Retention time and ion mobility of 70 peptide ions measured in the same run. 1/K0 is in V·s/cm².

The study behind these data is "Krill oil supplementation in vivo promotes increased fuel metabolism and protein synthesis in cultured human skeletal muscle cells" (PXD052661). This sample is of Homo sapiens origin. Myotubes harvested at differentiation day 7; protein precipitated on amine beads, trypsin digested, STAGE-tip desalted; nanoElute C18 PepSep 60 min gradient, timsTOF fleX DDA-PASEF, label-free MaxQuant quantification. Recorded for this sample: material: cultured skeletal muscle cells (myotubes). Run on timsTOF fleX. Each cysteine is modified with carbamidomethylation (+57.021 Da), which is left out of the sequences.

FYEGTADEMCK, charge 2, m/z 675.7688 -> 1/K0 0.867, RT 15.8 min
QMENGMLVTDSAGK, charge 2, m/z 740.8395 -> 1/K0 0.922, RT 18.8 min
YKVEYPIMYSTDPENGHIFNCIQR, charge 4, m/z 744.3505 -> 1/K0 0.875, RT 34.2 min
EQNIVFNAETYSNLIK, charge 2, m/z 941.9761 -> 1/K0 1.035, RT 41.0 min
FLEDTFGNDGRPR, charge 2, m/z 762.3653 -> 1/K0 0.939, RT 21.0 min
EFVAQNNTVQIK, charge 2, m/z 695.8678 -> 1/K0 0.890, RT 20.3 min
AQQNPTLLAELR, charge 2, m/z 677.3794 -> 1/K0 0.897, RT 28.8 min
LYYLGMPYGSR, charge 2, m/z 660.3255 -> 1/K0 0.878, RT 31.9 min
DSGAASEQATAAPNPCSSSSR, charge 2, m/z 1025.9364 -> 1/K0 1.034, RT 11.9 min
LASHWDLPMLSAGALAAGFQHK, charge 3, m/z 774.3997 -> 1/K0 0.976, RT 45.4 min
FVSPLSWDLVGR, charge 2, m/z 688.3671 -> 1/K0 0.885, RT 46.9 min
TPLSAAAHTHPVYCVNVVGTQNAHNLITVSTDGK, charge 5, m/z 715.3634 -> 1/K0 0.881, RT 31.4 min
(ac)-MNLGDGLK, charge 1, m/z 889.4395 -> 1/K0 1.249, RT 30.1 min
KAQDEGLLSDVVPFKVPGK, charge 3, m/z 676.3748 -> 1/K0 0.863, RT 36.3 min
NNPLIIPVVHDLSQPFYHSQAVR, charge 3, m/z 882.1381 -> 1/K0 0.959, RT 42.1 min
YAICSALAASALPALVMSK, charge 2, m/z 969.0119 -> 1/K0 1.084, RT 51.7 min
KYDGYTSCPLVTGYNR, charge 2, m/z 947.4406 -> 1/K0 1.014, RT 20.9 min
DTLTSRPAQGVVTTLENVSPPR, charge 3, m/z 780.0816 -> 1/K0 0.934, RT 34.3 min
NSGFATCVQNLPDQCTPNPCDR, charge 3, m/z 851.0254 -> 1/K0 0.862, RT 27.3 min
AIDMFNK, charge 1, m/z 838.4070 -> 1/K0 1.218, RT 18.9 min
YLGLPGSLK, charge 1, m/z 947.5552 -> 1/K0 1.268, RT 28.6 min
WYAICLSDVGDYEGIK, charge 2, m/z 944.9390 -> 1/K0 1.012, RT 44.1 min
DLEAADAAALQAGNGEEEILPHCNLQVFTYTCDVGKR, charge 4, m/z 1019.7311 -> 1/K0 1.082, RT 44.1 min
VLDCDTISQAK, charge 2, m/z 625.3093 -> 1/K0 0.853, RT 15.6 min
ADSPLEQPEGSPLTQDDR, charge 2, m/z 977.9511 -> 1/K0 1.017, RT 24.5 min
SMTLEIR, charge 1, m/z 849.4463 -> 1/K0 1.226, RT 20.7 min
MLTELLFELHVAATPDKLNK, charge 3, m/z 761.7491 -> 1/K0 0.885, RT 46.4 min
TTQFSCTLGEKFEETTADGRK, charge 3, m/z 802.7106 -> 1/K0 0.925, RT 23.1 min
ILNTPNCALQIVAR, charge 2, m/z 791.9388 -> 1/K0 0.961, RT 33.1 min
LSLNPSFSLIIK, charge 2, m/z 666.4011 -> 1/K0 0.892, RT 46.1 min
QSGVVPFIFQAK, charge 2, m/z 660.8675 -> 1/K0 0.863, RT 38.8 min
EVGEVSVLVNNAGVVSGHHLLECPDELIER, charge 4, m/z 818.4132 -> 1/K0 0.899, RT 43.1 min
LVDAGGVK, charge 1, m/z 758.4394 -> 1/K0 1.128, RT 8.6 min
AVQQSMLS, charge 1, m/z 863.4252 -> 1/K0 1.225, RT 16.7 min
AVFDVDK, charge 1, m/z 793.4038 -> 1/K0 1.170, RT 16.4 min
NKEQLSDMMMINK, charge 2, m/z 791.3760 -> 1/K0 0.946, RT 23.6 min
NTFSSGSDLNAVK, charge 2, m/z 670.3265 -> 1/K0 0.863, RT 17.3 min
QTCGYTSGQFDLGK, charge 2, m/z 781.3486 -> 1/K0 0.933, RT 21.5 min
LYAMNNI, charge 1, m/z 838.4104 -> 1/K0 1.218, RT 28.6 min
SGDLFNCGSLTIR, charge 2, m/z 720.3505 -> 1/K0 0.906, RT 32.4 min
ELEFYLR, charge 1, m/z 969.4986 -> 1/K0 1.270, RT 30.8 min
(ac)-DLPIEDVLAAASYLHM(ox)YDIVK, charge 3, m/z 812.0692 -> 1/K0 0.978, RT 55.5 min
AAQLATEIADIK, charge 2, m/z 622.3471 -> 1/K0 0.874, RT 28.1 min
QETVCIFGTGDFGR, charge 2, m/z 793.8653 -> 1/K0 0.944, RT 34.1 min
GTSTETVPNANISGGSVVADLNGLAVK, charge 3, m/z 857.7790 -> 1/K0 0.947, RT 41.4 min
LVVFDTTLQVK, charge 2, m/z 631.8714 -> 1/K0 0.866, RT 36.4 min
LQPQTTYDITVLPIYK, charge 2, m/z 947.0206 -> 1/K0 1.056, RT 42.4 min
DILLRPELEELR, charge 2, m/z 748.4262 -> 1/K0 0.936, RT 35.8 min
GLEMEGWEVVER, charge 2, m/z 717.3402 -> 1/K0 0.891, RT 35.1 min
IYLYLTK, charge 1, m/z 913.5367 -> 1/K0 1.269, RT 27.2 min
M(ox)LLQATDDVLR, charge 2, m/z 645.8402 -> 1/K0 0.869, RT 27.9 min
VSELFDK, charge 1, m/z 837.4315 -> 1/K0 1.214, RT 16.3 min
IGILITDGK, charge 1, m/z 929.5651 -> 1/K0 1.271, RT 22.1 min
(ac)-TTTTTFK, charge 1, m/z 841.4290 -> 1/K0 1.214, RT 15.1 min
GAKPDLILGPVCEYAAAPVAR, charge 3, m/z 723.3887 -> 1/K0 0.884, RT 35.5 min
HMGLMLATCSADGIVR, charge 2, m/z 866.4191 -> 1/K0 1.009, RT 29.7 min
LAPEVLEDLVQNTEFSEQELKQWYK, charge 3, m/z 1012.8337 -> 1/K0 1.095, RT 58.4 min
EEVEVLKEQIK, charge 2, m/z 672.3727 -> 1/K0 0.899, RT 19.2 min
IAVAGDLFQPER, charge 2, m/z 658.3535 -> 1/K0 0.883, RT 31.4 min
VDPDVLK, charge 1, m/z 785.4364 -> 1/K0 1.141, RT 16.4 min
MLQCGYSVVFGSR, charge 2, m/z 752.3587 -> 1/K0 0.922, RT 30.5 min
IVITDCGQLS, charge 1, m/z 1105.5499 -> 1/K0 1.274, RT 26.7 min
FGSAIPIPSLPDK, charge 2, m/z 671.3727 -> 1/K0 0.883, RT 38.5 min
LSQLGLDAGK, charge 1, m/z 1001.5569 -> 1/K0 1.275, RT 18.0 min
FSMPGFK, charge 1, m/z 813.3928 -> 1/K0 1.200, RT 27.5 min
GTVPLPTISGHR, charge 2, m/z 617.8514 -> 1/K0 0.858, RT 20.9 min
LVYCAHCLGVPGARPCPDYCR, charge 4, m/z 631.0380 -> 1/K0 0.877, RT 22.5 min
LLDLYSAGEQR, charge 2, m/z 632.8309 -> 1/K0 0.856, RT 26.3 min
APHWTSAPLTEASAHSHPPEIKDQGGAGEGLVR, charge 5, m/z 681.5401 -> 1/K0 0.862, RT 23.9 min
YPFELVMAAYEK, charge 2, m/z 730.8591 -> 1/K0 0.912, RT 41.5 min